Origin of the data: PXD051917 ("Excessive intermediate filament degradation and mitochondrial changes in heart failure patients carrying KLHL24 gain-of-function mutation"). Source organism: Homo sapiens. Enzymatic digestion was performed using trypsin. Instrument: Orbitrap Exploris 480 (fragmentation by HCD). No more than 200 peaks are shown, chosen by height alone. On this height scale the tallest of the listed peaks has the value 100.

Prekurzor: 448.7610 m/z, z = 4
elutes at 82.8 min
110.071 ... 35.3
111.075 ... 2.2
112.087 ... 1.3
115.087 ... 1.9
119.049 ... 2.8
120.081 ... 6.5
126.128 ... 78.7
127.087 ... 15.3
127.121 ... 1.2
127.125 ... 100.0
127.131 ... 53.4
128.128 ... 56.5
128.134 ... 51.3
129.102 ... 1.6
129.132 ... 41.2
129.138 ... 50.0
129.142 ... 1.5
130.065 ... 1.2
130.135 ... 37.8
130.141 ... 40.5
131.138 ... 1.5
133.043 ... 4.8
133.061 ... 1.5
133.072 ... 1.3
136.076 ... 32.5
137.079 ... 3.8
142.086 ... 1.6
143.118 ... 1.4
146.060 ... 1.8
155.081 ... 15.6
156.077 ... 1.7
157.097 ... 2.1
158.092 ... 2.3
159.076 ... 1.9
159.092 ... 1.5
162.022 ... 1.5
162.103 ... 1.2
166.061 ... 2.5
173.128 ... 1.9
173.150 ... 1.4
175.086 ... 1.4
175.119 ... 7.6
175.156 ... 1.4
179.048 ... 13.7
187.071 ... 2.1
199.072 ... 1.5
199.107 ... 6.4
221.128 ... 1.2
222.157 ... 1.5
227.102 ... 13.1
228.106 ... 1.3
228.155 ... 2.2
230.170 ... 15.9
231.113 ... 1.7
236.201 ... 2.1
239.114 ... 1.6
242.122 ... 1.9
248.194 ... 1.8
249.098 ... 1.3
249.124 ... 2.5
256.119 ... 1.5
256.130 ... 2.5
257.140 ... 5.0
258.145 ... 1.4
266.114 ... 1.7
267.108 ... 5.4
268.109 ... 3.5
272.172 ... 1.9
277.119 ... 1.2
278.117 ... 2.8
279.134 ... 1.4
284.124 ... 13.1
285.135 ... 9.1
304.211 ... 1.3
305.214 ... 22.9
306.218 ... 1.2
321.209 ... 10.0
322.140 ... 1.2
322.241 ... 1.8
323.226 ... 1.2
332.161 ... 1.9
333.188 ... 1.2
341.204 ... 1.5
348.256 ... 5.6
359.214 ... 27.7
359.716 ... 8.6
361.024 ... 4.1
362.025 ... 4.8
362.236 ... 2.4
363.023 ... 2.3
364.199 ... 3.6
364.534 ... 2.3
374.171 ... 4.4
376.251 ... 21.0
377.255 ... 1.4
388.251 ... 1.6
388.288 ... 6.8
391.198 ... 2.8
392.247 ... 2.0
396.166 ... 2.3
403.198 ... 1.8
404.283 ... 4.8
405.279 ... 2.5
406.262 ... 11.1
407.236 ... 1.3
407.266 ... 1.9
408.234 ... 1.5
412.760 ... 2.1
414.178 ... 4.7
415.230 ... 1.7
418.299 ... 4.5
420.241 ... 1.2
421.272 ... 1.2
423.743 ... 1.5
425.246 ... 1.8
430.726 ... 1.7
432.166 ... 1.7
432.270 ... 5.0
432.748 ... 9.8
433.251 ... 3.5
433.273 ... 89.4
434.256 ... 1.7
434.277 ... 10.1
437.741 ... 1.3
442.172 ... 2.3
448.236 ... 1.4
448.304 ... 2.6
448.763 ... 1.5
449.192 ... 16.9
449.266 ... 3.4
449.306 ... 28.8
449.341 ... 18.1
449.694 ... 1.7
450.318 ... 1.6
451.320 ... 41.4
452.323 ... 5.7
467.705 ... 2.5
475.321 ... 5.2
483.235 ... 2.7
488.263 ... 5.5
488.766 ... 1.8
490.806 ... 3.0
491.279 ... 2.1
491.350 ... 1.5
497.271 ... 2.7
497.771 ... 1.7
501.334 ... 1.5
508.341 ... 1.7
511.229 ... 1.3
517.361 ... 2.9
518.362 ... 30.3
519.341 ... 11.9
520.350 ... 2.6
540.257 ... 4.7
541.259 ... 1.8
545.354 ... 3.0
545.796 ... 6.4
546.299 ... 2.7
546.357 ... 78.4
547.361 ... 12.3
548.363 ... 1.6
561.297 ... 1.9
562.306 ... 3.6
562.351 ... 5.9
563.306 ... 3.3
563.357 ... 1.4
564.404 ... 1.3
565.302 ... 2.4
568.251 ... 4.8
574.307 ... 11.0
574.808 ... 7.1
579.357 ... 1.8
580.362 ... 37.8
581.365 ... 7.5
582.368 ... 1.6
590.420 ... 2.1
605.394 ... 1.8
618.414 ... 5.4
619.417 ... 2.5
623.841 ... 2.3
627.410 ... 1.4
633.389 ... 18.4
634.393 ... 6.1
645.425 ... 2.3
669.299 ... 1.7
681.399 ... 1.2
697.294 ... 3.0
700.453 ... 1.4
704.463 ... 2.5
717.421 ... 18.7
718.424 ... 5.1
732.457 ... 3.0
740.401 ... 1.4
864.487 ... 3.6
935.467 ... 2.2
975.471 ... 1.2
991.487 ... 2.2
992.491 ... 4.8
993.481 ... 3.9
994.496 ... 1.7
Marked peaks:
mz,ion
127.125,reporter
433.273,b2
126.128,reporter
546.357,b3
128.128,reporter
127.131,reporter
128.134,reporter
129.138,reporter
451.320,y1
129.132,reporter
130.141,reporter
130.135,reporter
580.362,y2
110.071,imm H
518.362,a3
359.214,y3(2+)
305.214,tag ion
376.251,b1
717.421,y3
155.081,int. GP
127.087,int. GP-CO
227.102,int. PE
284.124,int. GPE
547.361,b3 M+1
574.307,y7(2+)
434.277,b2 M+1
432.748,y4(2+)
285.135,int. FH
359.716,y3(2+) M+1
581.365,y2 M+1
574.808,y7(2+) M+1
120.081,imm F
545.796,y6(2+)
199.107,int. PE-CO
562.351,y2-H2O
452.323,y1 M+1
348.256,a1
488.263,y5-H2O(2+)
267.108,int. HE
718.424,y3 M+1
257.140,int. FH-CO
414.178,int. EFH
374.171,int. PEF
364.199,y6(3+)
864.487,y4
433.251,y4(2+) M+1
546.299,y6(2+) M+1
497.271,y5(2+)
405.279,a2
249.124,int. EF-CO
565.302,y7-H2O(2+)
623.841,y8(2+)
364.534,y6(3+) M+1
645.425,b4
396.166,int. EFH-H2O
111.075,imm H M+1
157.097,int. VG
488.766,y5-H2O(2+) M+1
497.771,y5(2+) M+1
266.114,int. GPE-H2O
129.102,int. VG-CO
582.368,y2 M+2
239.114,int. HE-CO
548.363,b3 M+2
129.142,reporter
448.763,p(4+)
423.743,y4-H2O(2+)
131.138,reporter
258.145,int. FH-CO M+1
563.357,y2-H2O M+1
377.255,b1 M+1
627.410,b4-H2O
228.106,int. PE M+1
511.229,int. PEFH
249.098,int. HE-H2O
127.121,reporter
277.119,int. EF
306.218,tag ion M+1
Possible sequences:
- (tmtpro)-AGLVGPEFHEK(tmtpro) | secure
Modified residues: a TMTpro tag on the N-terminus and a TMTpro tag on K11; Elemental formula: C70[13C]14H132N16[15N]4O22; Protein: Plectin (PLEC, Q15149); Measured neutral mass: 1791.015 Da